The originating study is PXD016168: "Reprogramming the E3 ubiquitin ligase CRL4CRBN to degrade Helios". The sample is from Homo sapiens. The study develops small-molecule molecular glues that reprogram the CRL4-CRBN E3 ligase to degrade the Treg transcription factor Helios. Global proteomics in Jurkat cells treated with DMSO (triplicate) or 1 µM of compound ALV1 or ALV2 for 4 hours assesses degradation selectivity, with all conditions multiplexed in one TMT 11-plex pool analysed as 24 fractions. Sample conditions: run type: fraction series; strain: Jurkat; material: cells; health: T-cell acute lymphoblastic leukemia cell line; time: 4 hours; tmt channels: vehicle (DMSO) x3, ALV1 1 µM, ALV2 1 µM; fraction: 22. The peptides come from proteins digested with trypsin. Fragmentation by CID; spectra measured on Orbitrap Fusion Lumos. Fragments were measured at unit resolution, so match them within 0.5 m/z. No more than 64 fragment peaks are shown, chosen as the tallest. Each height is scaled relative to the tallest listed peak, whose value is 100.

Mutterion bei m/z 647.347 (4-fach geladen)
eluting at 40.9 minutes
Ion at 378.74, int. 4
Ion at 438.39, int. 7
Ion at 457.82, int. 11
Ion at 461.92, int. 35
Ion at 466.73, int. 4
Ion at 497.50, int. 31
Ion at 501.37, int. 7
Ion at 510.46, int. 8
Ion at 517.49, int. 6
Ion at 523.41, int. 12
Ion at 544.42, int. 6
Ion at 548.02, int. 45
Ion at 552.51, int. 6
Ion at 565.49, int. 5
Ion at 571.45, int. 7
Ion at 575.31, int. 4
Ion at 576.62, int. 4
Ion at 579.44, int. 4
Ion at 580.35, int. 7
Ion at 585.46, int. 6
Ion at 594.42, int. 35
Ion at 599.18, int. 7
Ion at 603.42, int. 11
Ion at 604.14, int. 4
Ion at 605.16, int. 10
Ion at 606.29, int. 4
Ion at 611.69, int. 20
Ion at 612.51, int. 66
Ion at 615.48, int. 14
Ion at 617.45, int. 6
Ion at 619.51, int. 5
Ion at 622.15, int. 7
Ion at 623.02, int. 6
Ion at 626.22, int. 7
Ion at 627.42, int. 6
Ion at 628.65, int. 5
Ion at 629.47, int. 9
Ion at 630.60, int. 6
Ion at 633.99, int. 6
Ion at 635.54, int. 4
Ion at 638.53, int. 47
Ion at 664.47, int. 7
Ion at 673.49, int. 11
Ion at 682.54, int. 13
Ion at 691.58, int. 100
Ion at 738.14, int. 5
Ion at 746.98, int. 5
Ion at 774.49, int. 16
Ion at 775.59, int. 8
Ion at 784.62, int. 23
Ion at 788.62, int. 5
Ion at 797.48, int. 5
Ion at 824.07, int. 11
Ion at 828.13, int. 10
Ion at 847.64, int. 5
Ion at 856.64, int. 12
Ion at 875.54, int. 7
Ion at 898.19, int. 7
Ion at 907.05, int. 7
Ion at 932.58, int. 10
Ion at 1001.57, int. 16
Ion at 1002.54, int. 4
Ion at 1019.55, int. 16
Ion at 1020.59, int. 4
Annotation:
- 497.50: y(7)^2+
- 548.02: y(8)^2+ +T
- 612.51: y(9)^2+ +E
- 691.58: y(11)^2+ +SA
- 784.62: y(12)^2+ +W
- 523.41: y(12)^3+
- 828.13: y(13)^2+ +S
- 856.64: y(14)^2+ +G
- 907.05: y(15)^2+ +T
- 605.16: y(15)^3+
- 544.42: b(3) +[TMT6plex]-VSQ
- 774.49: b(5) +TE
- 875.54: b(6) +T
- 932.58: b(7) +G
- 1019.55: b(8) +S
- 1001.57: b(8)-H2O
- 673.49: b(11)-H2O^2+
- 824.07: b(14)-H2O^2+
- 603.42: b(9)^2+ or y(9)-H2O^2+
- 682.54: b(11)^2+ or y(11)-H2O^2+
- 775.59: b(5) isotope
- 1020.59: b(8) isotope
Best match: [TMT6plex]-VSQTETGSWSAETAPGVHK[TMT6plex]R
Probability: 0.99
Mods: a TMT 6/10/11-plex tag on the N-terminus and a TMT 6/10/11-plex tag on K19 | Share of listed intensity explained: 55% | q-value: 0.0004 | Taxon: Homo sapiens | Neutral mass: 2585.359 Da | Residues the ladder does not order: V1-Q3, T4-E5, S10-A11, A14-R20